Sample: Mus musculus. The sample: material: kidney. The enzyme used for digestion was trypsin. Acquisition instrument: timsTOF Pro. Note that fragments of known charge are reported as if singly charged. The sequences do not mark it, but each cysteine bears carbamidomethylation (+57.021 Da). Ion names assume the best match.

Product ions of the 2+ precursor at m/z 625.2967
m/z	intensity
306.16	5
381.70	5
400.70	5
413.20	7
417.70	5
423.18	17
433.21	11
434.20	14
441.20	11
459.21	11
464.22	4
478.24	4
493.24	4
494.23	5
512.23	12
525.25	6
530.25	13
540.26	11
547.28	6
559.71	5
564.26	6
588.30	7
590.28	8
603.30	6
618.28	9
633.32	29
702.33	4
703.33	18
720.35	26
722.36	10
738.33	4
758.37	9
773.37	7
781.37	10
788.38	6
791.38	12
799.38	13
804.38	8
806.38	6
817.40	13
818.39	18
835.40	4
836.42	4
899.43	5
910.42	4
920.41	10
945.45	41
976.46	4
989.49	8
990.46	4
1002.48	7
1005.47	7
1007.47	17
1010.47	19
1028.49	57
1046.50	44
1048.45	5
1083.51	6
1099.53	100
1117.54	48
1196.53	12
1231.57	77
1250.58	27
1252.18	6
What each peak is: 1099.53: b_10-H2O, 1028.49: b_9-H2O, 1117.54: b_10, 1046.50: b_9, 945.45: b_8, 633.32: y_5, 720.35: y_6, 703.33: y_6-NH3, 1007.47: y_9, 530.25: b_5, 817.40: b_7, 799.38: b_7-H2O, 512.23: b_5-H2O, 791.38: y_7, 459.21: b_4, 433.21: y_4, 441.20: b_4-H2O, 773.37: y_7-H2O, 464.22: b_8-H2O²⁺, 990.46: y_9-NH3, 702.33: y_6-H2O
First choice: ELSEASK[Lactyl]QTAN 90%
Elemental formula: C50H84N14O23 | Calculated monoisotopic mass: 1248.5834 Da | Intensity explained: 55% | Backbone bonds with an ion: 8 of 10 | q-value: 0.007 | Precursor neutral mass: 1248.579 Da | Peptide ends: one end was not made by the enzyme | Residues the ladder does not order: E1-L2, S3-E4